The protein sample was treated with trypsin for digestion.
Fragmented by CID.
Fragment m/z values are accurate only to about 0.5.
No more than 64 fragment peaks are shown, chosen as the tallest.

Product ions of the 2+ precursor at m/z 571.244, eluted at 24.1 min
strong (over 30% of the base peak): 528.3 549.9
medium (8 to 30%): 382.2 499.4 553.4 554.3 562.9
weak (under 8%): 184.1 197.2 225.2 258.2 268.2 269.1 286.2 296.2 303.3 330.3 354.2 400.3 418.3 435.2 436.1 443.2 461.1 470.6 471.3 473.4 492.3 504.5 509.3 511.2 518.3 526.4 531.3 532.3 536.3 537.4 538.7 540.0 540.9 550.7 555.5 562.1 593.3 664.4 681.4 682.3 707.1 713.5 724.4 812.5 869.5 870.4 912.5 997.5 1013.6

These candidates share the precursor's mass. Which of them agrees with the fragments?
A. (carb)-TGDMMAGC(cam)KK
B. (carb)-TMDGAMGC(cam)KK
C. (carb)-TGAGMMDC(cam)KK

Answer: C, (carb)-TGAGMMDC(cam)KK. Matched ions (b and y): 7 for A, 5 for B and 11 for C.

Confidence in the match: 90%
Assigned peaks: 184.1 b2-18; 330.3 b4; 435.2 y3; 436.1 y3 isotope; 499.4 y9^2+; 681.4 y5; 682.3 y5 isotope; 869.5 y7; 870.4 y7 isotope